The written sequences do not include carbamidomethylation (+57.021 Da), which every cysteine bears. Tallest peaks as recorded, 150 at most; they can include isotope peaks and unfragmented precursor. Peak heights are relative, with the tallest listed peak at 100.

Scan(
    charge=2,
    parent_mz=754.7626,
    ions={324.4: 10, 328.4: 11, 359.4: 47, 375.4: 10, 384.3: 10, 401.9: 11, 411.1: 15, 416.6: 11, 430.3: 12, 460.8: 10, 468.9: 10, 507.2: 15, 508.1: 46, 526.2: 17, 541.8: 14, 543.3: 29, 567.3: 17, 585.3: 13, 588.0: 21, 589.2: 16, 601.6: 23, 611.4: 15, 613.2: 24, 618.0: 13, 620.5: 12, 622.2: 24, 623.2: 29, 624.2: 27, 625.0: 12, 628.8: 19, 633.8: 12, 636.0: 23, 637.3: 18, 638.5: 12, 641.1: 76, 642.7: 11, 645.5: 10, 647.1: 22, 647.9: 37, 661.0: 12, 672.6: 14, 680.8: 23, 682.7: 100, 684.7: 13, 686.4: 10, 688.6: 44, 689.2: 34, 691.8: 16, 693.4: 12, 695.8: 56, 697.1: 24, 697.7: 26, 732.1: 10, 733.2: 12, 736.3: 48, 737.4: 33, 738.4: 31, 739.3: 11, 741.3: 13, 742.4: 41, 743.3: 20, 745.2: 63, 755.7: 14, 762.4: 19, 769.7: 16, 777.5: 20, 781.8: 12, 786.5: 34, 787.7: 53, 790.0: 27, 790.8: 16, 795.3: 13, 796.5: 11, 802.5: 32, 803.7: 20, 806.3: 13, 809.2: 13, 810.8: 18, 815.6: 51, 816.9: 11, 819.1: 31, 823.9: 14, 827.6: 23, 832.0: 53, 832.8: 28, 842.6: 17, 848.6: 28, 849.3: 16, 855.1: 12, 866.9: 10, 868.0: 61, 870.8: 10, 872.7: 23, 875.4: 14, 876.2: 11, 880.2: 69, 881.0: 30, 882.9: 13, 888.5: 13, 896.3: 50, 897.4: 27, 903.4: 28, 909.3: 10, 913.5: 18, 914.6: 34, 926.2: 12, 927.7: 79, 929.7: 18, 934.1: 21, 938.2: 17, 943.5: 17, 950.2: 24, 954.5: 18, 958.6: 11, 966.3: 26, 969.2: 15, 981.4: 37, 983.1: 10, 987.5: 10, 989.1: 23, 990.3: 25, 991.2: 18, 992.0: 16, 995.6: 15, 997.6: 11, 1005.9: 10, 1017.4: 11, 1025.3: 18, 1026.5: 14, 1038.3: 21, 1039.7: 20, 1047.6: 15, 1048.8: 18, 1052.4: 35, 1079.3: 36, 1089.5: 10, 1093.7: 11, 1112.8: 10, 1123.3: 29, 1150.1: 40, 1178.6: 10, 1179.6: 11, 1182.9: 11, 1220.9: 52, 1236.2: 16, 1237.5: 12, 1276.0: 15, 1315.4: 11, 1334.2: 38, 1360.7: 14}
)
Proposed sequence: (ac)-S(ph)S(ph)DDDDELAALR (confidence 99%)
Modified residues: acetylation on the N-terminus, phosphorylation on S1 and phosphorylation on S2
Molecular formula: C53H87N15O32P2
Mass error: -0.7 ppm
Intensity explained: 10%
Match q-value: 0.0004
Order taken from the database: S1-D3, D4-E7, A10-L11
Assignments:
359.4	y3
430.3	y4
543.3	y5
868.0	b7-H3PO4
1017.4	y9
1052.4	b9-H3PO4
1079.3	b8
1123.3	b10-H3PO4
1150.1	b9
1334.2	b11

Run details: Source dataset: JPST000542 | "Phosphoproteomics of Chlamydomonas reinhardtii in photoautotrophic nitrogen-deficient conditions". The study asks which phosphorylation events depend on the kinase TAR1 in Chlamydomonas reinhardtii under photoautotrophic nitrogen-deficient conditions with air containing 5% CO2. Wild type, the tar1-1 mutant and a third line (C1, probably a complemented line) were sampled at 0, 0.5 and 6 h, with four replicates each, for phosphoproteomics. Experimental condition: organism: Chlamydomonas reinhardtii; material: cells; genotype: tar1-1 mutant; medium: photoautotrophic, nitrogen-deficient, air with 5% CO2. Protease for the digest: trypsin. For these measurements the instrument was LTQ Orbitrap. Expect fragment mass errors of up to 0.5 m/z.